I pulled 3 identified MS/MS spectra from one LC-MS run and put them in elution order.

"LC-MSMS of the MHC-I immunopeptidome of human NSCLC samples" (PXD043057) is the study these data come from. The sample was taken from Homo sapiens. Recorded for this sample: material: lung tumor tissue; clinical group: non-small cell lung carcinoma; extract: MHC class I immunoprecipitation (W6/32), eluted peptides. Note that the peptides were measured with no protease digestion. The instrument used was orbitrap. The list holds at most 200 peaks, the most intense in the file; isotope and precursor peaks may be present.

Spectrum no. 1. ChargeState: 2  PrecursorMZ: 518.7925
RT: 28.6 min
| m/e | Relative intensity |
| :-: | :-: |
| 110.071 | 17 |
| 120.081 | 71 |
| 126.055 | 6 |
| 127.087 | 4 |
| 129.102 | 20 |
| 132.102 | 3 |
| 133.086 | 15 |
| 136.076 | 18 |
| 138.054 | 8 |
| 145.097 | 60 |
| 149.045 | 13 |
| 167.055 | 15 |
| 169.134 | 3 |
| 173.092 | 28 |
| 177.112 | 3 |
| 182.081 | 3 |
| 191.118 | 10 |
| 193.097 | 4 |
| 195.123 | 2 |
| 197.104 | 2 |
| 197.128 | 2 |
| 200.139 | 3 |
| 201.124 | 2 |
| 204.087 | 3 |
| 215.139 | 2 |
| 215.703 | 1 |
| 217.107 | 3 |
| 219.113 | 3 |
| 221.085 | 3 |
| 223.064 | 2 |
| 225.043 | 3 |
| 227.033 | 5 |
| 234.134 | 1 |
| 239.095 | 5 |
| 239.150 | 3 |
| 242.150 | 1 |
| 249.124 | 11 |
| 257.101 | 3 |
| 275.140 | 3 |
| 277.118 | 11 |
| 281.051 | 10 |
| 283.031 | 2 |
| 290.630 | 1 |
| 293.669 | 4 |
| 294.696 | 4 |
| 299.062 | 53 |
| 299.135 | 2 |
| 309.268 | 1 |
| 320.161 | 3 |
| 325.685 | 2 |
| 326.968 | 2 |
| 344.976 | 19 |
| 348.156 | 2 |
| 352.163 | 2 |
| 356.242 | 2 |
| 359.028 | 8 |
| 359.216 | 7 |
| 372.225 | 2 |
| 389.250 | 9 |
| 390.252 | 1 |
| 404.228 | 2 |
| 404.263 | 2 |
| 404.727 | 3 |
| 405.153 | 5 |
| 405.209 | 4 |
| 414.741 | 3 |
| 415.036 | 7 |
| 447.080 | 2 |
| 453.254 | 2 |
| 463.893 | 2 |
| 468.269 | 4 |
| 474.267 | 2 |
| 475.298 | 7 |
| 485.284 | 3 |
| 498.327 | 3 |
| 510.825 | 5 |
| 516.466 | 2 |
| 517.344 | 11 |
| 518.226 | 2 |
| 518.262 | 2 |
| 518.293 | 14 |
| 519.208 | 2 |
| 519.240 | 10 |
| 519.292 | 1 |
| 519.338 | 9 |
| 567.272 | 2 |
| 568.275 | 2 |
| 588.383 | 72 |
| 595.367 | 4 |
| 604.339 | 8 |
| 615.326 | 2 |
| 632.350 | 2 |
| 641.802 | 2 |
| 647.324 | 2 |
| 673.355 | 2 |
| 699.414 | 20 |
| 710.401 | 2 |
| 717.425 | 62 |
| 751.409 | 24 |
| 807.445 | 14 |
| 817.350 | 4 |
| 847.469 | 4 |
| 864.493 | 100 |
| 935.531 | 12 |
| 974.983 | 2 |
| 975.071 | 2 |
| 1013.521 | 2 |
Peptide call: TAFEAKRTI
Conf.: high, 99%
Monoisotopic mass: 1035.5713 Da
Precursor mass error: -0.8 ppm
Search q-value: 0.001
Organism: Homo sapiens
Neutral mass: 1035.570 Da
Annotation: 132.102: y1, 389.250: y3, 588.383: y5, 294.696: y5²⁺, 717.425: y6, 359.216: y6²⁺, 864.493: y7, 935.531: y8, 468.269: y8²⁺, 173.092: b2, 320.161: b3, 215.139: y2-H2O, 372.225: y3-NH3, 699.414: y6-H2O, 847.469: y7-NH3, 145.097: a2, 191.118: int. AF-CO, 200.139: int. AK, 219.113: int. AF, 249.124: int. FE-CO, 277.118: int. FE, 348.156: int. AFE, 356.242: int. AKR, 485.284: int. EAKR, 120.081: immonium F, 390.252: y3 iso1

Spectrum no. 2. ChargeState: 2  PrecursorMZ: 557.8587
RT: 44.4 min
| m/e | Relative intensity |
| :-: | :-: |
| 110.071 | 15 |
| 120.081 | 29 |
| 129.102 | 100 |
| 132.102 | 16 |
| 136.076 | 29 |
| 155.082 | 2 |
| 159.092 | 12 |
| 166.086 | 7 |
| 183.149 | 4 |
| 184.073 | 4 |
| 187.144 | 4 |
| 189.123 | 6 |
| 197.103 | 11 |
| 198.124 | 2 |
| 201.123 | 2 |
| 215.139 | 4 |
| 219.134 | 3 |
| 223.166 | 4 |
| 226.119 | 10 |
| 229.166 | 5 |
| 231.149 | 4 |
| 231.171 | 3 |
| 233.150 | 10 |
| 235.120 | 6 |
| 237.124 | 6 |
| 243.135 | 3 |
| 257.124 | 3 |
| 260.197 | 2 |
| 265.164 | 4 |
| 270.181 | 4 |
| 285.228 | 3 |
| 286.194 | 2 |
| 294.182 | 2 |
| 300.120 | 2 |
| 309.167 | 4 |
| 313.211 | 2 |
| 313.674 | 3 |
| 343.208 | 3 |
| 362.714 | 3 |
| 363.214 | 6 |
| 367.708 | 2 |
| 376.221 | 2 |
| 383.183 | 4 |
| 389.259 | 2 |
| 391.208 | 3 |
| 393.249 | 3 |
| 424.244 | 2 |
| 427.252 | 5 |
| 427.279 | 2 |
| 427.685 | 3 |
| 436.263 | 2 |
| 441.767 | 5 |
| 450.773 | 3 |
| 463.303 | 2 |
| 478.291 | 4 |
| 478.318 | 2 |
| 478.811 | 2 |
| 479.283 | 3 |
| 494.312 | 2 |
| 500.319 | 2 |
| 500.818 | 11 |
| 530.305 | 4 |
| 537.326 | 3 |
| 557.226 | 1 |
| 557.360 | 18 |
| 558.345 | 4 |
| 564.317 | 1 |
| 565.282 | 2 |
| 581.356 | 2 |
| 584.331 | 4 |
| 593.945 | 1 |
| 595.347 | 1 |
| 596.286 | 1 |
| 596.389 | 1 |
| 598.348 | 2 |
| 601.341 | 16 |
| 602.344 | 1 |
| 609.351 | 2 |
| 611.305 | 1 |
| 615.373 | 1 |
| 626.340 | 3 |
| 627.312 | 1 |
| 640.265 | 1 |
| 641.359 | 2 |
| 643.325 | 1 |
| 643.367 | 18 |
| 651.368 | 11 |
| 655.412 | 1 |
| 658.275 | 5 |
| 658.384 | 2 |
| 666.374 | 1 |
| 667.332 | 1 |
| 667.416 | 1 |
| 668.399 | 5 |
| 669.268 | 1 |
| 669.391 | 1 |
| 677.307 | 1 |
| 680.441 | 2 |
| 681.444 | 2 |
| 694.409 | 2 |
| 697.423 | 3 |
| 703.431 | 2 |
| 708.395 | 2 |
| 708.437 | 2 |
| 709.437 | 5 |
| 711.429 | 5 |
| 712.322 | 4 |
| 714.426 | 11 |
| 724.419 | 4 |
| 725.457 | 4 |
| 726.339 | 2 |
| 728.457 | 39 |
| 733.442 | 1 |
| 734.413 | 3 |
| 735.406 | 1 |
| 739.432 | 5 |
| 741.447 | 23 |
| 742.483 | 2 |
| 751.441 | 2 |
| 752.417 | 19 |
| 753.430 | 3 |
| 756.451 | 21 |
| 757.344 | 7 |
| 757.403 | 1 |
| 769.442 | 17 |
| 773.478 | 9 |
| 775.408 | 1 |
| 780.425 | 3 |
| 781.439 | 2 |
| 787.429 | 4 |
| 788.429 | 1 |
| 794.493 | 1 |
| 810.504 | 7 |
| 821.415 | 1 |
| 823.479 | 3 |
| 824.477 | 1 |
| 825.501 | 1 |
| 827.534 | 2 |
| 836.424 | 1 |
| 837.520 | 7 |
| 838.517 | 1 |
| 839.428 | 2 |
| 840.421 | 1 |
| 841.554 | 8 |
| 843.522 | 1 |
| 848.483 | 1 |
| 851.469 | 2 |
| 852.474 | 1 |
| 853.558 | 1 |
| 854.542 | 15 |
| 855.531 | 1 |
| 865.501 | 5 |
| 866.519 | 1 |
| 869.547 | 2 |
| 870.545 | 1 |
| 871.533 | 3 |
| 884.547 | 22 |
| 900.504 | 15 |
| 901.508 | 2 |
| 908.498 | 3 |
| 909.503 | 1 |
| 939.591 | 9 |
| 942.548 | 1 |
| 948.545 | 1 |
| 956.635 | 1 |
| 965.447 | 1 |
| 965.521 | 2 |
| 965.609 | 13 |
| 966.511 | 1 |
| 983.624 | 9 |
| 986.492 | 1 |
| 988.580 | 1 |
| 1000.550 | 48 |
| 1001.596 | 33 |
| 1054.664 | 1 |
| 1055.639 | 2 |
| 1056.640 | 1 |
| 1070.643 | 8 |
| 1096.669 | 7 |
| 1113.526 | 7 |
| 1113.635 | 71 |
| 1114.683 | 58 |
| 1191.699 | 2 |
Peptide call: KRFPNIKVI
Conf.: fairly high, 90%
Monoisotopic mass: 1113.7022 Da
Precursor mass error: +0.5 ppm
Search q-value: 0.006
Organism: Homo sapiens
Neutral mass: 1113.703 Da
Annotation: 132.102: y1, 231.171: y2, 265.164: b4²⁺, 643.367: b5, 756.451: b6, 884.547: b7, 983.624: b8, 626.340: b5-NH3, 313.674: b5-NH3²⁺, 739.432: b6-NH3, 965.609: b8-H2O, 615.373: a5, 728.457: a6, 120.081: immonium F
Looks chimeric with: GRWLAGRAGGL/2 at m/z 557.32, with 189.123: y2, 530.305: y6, 584.331: b5, 601.341: y7, 714.426: y8, 900.504: y9

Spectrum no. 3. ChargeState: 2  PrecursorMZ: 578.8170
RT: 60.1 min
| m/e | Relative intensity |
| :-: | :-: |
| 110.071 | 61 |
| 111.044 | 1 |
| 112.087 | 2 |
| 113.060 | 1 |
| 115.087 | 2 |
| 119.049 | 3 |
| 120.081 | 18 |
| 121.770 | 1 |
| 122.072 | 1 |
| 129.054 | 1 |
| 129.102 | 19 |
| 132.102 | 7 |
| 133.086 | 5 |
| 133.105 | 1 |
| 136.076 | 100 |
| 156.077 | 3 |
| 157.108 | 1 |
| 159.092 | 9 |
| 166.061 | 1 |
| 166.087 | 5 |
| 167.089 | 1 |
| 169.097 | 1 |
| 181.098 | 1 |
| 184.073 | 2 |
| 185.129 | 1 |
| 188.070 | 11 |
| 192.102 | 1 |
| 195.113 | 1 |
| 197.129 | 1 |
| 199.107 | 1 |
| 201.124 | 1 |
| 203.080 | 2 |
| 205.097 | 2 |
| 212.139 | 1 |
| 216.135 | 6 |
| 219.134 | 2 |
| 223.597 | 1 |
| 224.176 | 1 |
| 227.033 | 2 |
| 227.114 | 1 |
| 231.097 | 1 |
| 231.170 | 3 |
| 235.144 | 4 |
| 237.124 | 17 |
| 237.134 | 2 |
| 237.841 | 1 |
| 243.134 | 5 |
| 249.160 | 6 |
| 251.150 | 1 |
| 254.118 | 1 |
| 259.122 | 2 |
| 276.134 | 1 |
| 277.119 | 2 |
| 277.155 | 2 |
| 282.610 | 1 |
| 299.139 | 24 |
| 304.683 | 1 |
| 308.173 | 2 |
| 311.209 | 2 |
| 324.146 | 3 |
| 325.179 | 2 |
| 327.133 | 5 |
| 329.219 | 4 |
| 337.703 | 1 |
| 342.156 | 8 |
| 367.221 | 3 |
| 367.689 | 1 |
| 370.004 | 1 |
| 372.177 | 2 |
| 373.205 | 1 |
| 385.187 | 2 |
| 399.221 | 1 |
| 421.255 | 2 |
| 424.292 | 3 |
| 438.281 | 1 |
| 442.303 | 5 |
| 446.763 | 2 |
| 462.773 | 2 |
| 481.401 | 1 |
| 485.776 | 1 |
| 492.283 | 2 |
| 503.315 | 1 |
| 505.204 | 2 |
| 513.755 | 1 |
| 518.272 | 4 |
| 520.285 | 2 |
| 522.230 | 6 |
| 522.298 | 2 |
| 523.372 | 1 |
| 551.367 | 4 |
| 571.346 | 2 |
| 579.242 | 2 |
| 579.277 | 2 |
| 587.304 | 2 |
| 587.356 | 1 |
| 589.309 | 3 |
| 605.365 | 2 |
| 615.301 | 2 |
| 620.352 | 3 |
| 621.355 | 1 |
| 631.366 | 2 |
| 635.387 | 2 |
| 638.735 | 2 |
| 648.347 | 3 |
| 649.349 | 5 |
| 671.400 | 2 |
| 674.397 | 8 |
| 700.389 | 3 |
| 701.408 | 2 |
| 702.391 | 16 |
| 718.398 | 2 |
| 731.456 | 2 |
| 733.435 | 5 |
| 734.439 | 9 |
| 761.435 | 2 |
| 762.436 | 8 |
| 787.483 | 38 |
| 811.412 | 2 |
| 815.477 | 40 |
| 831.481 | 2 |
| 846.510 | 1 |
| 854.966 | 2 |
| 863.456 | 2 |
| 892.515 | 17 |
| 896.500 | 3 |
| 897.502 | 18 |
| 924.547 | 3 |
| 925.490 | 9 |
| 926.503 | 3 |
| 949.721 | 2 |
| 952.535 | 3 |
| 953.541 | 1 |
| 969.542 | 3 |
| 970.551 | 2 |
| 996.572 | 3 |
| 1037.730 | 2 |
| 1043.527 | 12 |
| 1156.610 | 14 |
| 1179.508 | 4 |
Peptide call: TYPRALLHW
Conf.: high, 99%
Monoisotopic mass: 1155.6189 Da
Precursor mass error: +0.5 ppm
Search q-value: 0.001
Organism: Homo sapiens
Neutral mass: 1155.619 Da
Annotation: 205.097: y1, 342.156: y2, 892.515: y7, 446.763: y7²⁺, 518.272: b4, 589.309: b5, 702.391: b6, 815.477: b7, 952.535: b8, 324.146: y2-H2O, 237.124: a2, 674.397: a6, 787.483: a7, 924.547: a8, 185.129: int. AL, 251.150: int. LH, 438.281: int. PRAL, 551.367: int. PRALL, 110.071: immonium H, 112.087: immonium R-NH3, 136.076: immonium Y, 159.092: immonium W, 953.541: b8 iso1